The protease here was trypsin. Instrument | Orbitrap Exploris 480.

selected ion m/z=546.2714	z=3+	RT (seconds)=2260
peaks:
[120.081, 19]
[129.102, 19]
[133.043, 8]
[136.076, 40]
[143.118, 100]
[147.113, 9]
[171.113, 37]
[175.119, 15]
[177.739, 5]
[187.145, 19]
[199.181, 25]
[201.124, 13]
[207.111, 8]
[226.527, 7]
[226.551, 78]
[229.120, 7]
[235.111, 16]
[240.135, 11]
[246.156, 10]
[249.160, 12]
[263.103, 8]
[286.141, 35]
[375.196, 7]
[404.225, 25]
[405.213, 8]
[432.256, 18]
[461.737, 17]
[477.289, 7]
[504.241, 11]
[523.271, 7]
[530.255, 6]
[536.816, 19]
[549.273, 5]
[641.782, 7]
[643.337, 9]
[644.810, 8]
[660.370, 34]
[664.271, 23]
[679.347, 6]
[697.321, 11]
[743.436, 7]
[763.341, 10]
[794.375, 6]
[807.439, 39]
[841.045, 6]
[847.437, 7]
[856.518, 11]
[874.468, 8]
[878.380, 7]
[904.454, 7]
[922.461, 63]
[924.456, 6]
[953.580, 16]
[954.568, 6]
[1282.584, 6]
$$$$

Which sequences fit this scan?
ILQKEFDVC(cam)EEAR
Estimated confidence: 99%

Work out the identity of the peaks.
{"120.081": "immonium F", "133.043": "immonium C(cam)", "175.119": "y(1)+", "199.181": "a(2)+", "246.156": "y(2)+", "375.196": "y(3)+", "504.241": "y(4)+", "664.271": "y(5)+", "763.341": "y(6)+", "874.468": "b(7)+", "1282.584": "y(10)+"}

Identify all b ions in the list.
b7.

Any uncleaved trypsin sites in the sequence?
The missed-cleavage count is 1, with no cut after K4.